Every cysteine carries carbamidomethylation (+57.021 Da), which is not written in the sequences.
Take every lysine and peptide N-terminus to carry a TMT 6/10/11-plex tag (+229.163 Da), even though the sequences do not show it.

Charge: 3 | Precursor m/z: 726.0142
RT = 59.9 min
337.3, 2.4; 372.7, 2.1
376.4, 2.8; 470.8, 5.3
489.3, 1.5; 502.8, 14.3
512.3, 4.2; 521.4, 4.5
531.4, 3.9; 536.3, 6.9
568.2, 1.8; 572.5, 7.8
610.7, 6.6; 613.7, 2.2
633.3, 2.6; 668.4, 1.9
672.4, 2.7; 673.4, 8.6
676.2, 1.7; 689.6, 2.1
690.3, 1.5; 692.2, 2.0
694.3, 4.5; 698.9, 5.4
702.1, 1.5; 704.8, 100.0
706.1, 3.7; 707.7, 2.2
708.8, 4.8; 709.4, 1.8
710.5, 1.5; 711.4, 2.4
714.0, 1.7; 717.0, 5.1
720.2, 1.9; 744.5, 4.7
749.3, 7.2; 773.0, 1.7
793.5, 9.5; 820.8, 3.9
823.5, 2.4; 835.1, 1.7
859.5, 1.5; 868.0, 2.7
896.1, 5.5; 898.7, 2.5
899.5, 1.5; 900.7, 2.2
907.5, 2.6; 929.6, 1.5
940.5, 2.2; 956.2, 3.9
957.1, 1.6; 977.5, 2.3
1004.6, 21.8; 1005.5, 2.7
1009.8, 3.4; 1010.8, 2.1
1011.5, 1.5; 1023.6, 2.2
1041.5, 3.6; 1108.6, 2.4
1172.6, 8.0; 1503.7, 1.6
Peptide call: GEDYVM(+15.99)TMPYAHCK, near certain, 99%
Modified residues: oxidation on M6
Elemental formula: C89[13C]8H148N20[15N]2O28S3
Monoisotopic mass: 2175.0205 Da
Precursor error: +0.1 ppm
Intensity explained: 35%
Bond coverage: 11 of 13
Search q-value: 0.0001
Protein match: Oxysterol-binding protein-related protein 8 (OSBPL8, Q9BZF1)
Location: 563-576
Organism: Homo sapiens
Measured neutral mass: 2175.021 Da
Order taken from the database: G1-D3
Peak assignments: {"y3 2+": 337.3, "y1": 376.4, "y6 2+": 502.8, "b7-H2O 2+": 512.3, "b7 2+": 521.4, "b3": 531.4, "y2": 536.3, "y3": 673.4, "b4": 694.3, "b10 2+": 717.0, "y4": 744.5, "b5": 793.5, "y11 2+": 823.5, "y5": 907.5, "b6": 940.5, "y6": 1004.6, "y6 iso1": 1005.5, "b7-H2O": 1023.6, "b7": 1041.5, "b8": 1172.6, "b11": 1503.7}

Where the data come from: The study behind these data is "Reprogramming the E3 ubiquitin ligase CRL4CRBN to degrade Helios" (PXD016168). Derived from Homo sapiens. The sample: run type: fraction series; strain: Jurkat; material: cells; health: T-cell acute lymphoblastic leukemia cell line; time: 4 hours; tmt channels: vehicle (DMSO) x3, ALV1 1 µM, ALV2 1 µM; fraction: 10. The enzyme used for digestion was trypsin. The mass spectrometer used was Orbitrap Fusion Lumos, with CID as the fragmentation method. Fragment tolerance: 0.5 m/z.